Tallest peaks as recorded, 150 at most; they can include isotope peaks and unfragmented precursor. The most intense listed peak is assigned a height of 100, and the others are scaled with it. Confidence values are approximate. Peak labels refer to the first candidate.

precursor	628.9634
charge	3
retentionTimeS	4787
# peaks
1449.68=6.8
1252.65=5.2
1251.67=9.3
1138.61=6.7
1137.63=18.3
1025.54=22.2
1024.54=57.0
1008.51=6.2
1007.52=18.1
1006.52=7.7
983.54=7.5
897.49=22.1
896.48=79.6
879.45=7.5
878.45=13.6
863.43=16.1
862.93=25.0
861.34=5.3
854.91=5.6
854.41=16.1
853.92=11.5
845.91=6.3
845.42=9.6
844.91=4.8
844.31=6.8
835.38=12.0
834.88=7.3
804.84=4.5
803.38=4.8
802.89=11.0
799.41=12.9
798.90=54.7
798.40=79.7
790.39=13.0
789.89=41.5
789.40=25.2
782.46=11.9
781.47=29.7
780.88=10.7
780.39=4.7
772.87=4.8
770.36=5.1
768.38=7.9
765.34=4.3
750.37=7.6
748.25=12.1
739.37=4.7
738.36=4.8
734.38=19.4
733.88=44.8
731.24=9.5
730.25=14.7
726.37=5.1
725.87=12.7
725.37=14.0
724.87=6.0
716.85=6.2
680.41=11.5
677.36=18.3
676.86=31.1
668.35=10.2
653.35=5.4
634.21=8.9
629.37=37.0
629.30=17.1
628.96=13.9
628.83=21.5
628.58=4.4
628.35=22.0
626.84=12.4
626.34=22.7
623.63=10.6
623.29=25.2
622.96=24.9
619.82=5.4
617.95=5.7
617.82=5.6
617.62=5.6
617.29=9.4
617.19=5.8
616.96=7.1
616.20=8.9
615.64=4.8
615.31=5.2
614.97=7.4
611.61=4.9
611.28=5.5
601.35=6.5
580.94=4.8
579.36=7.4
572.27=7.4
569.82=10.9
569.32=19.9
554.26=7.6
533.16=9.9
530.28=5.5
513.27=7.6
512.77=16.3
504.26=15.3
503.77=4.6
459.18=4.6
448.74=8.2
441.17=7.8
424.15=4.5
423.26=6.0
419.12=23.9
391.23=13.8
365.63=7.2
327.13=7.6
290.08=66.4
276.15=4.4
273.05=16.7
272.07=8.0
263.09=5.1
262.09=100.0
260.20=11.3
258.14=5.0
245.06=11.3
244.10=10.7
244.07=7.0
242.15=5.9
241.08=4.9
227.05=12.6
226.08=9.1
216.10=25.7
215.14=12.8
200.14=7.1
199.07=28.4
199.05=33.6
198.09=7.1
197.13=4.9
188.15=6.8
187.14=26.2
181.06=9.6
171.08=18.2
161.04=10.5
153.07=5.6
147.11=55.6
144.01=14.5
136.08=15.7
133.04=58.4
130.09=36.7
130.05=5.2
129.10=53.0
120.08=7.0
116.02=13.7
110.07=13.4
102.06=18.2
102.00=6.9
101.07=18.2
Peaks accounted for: 101.07 immonium Q, 102.06 immonium E, 129.10 y1-H2O, 130.09 y1-NH3, 133.04 a1, 136.08 immonium Y, 147.11 y1, 198.09 NT-H2O internal, 216.10 NT internal, 242.15 LQ internal, 260.20 y2, 262.09 a2, 263.09 a2 13C, 272.07 b2-H2O, 290.08 b2, 391.23 y6++, 419.12 b3, 423.26 y3, 448.74 y7++, 459.18 ENTN internal, 503.77 y8-H2O++, 504.26 y8-NH3++, 512.77 y8++, 513.27 y8++ 13C, 533.16 b4, 569.32 y9++, 569.82 y9++ 13C, 579.36 y4, 616.20 b5-H2O, 617.19 b5-NH3, 617.82 y10-NH3++, 622.96 prec-H2O+++, 623.29 prec-H2O+++ 13C, 623.63 prec-H2O+++ 13C2, 626.34 y10++, 626.84 y10++ 13C, 628.96 prec+++, 629.30 prec+++ 13C, 634.21 b5, 668.35 y11-NH3++, 676.86 y11++, 677.36 y11++ 13C, 680.41 y5, 725.37 y12-NH3++, 725.87 y12-NH3++ 13C, 726.37 y12-NH3++ 13C2, 730.25 b6-H2O, 731.24 b6-NH3, 733.88 y12++, 734.38 y12++ 13C, 748.25 b6, 789.40 y13-H2O++, 789.89 y13-NH3++, 790.39 y13-NH3++ 13C, 798.40 y13++, 798.90 y13++ 13C, 799.41 y13++ 13C2, 804.84 b13-NH3++, 844.31 b7-NH3, 853.92 y14-H2O++, 854.41 y14-NH3++, 854.91 y14-NH3++ 13C, 861.34 b7, 862.93 y14++, 863.43 y14++ 13C, 896.48 y7, 897.49 y7 13C, 1006.52 y8-H2O, 1007.52 y8-NH3, 1024.54 y8, 1025.54 y8 13C, 1137.63 y9, 1251.67 y10
Shortlist:
1) C[Carbamidomethyl]EENTNLQDTTRYLK, firm
PTMs: carbamidomethylation on C1
Chemical formula: C77H125N23O30S
Calculated monoisotopic mass: 1883.8683 Da
Precursor error: +0.0 ppm
Explained intensity: 68%
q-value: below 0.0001
Order not fixed by the main ion series: none

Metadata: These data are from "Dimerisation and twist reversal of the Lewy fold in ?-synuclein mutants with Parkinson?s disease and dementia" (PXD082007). Sample species: Homo sapiens. The enzyme used for digestion was trypsin. Fragmentation | HCD.